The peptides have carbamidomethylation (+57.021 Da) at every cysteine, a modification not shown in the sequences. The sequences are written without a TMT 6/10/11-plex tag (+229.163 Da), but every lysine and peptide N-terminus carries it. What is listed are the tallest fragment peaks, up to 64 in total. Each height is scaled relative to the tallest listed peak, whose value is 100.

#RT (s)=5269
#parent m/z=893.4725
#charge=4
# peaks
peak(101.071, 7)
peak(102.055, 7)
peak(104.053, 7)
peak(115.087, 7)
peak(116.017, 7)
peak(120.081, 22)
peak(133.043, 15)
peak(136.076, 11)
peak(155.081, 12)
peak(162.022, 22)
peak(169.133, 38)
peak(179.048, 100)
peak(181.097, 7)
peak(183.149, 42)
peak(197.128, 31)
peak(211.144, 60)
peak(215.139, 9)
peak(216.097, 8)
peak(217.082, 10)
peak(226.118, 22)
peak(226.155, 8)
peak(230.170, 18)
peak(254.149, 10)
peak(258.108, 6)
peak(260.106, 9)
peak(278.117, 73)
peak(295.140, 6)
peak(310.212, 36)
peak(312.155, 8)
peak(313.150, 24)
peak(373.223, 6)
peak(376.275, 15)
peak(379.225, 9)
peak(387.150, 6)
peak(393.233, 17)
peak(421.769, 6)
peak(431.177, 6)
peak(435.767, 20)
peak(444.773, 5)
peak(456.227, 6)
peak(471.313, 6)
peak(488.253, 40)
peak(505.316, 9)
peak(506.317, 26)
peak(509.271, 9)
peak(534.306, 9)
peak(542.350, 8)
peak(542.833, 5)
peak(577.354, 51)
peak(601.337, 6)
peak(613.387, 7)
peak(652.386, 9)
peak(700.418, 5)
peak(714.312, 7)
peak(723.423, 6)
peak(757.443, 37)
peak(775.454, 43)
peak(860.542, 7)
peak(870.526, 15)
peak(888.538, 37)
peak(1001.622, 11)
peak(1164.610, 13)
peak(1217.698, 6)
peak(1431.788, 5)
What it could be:
#1 YIAPTILTDVDPQSPVMQEEIFGPVLPIVC (confidence 90%)
Modifications: only the fixed ones | Elemental formula: C161[13C]4H261N34[15N]O48S2 | Error: +0.1 ppm | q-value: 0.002 | Protein match: Aldehyde dehydrogenase, dimeric NADP-preferring (ALDH3A1, P30838) | Location: 315-344 | Precursor neutral mass: 3569.861 Da | Cleavage: one end was not made by the enzyme
Fragment matches: imm Q (101.071) | imm E (102.055) | imm M (104.053) | imm F (120.081) | imm C(cam) (133.043) | imm Y (136.076) | internal GP (155.081) | internal PV-CO (169.133) | y1 (179.048) | internal LP-CO (183.149) | internal PV (197.128) | internal LP (211.144) | internal TI (215.139) | internal QS (216.097) | internal TD (217.082) | internal PQ (226.118) | tag ion (230.170) | internal GPV (254.149) | internal QE (258.108) | y2-H2O (260.106) | y2 (278.117) | internal PQS-H2O (295.140) | internal PVL (310.212) | internal VDP (312.155) | internal PQS (313.150) | internal QEE (387.150) | b1 (393.233) | internal TDVD (431.177) | internal PVMQ (456.227) | y4 (488.253) | b2 (506.317) | internal PQSPV (509.271) | b3 (577.354) | y5 (601.337) | internal PVMQEE (714.312) | b5-H2O (757.443) | b5 (775.454) | a6 (860.542) | b6-H2O (870.526) | b6 (888.538) | b7 (1001.622) | b9 (1217.698) | b11 (1431.788)

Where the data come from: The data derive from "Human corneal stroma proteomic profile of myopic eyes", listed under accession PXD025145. Sampled organism(s): Homo sapiens. Sample conditions: run type: fraction series; material: corneal stroma tissue (surgical lenticule); clinical group: myopia; tmt channels: low myopia (3 pools) and high myopia (3 pools); fraction: fraction 8. Protease used: trypsin. The instrument in this experiment was Q Exactive; ions were fragmented by HCD.